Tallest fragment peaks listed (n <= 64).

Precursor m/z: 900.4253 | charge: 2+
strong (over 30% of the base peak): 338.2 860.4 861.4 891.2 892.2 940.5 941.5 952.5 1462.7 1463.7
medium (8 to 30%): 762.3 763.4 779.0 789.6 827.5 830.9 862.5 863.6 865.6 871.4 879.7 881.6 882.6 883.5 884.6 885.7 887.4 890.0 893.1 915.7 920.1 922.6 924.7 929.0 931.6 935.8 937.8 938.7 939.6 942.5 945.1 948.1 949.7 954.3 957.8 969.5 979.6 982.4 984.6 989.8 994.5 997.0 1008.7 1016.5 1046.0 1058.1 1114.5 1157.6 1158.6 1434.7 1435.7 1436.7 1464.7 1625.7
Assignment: not identified
Precursor neutral mass: 1798.836 Da

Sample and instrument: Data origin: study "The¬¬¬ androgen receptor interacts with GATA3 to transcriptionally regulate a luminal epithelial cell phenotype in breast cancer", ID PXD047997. This one is from Homo sapiens. The proteins underwent trypsin digestion. Data were collected with CID fragmentation on LTQ Orbitrap Velos. Expect fragment mass errors of up to 0.5 m/z.